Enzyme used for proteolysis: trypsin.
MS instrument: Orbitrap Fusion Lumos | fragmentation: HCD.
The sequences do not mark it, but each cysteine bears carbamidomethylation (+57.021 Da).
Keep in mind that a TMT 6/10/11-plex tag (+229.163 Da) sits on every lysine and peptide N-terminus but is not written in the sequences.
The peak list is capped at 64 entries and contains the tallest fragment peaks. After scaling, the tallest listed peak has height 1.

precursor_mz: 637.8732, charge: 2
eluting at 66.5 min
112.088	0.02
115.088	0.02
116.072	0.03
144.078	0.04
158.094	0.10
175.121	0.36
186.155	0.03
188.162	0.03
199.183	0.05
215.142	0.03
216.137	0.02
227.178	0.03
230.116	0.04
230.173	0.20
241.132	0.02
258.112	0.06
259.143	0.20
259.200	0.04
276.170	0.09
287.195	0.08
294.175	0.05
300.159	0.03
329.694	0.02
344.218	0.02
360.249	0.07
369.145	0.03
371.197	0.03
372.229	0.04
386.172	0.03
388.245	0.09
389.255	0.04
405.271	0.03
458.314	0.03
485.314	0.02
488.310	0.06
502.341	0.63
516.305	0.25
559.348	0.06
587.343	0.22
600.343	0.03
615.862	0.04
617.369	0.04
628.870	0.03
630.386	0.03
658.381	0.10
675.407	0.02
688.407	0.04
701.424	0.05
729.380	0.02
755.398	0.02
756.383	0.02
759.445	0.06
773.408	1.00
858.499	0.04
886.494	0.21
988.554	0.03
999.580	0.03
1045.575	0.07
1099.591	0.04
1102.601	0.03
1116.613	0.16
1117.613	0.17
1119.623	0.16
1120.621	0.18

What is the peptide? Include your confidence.
GTQAADLITR (99%)

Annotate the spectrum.
175.121 y_1+ | 276.170 y_2+ | 389.255 y_3+ | 502.341 y_4+ | 617.369 y_5+ | 688.407 y_6+ | 759.445 y_7+ | 988.554 y_9+ | 287.195 b_1+ | 388.245 b_2+ | 516.305 b_3+ | 587.343 b_4+ | 658.381 b_5+ | 773.408 b_6+ | 886.494 b_7+ | 999.580 b_8+ | 158.094 y_1-NH3+ | 259.143 y_2-NH3+ | 372.229 y_3-NH3+ | 485.314 y_4-NH3+ | 600.343 y_5-NH3+ | 755.398 b_6-H2O+ | 756.383 b_6-NH3+ | 259.200 a_1+ | 360.249 a_2+ | 488.310 a_3+ | 559.348 a_4+ | 630.386 a_5+ | 858.499 a_7+ | 628.870 precursor-H2O++ | 199.183 int LI-CO | 215.142 int IT | 227.178 int LI | 230.116 int TQ | 258.112 int AAD | 300.159 int ADL | 371.197 int AADL | 386.172 int QAAD | 112.088 imm R-NH3 | 230.173 whole tag

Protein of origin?
Adenylate kinase (adk, B8G1Y7), residues 14 to 23.

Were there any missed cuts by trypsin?
Zero.

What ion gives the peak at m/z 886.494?
m/z 886.494 is labelled b_7+, which refers to the first 7 residues (GTQAADL), charge 1+.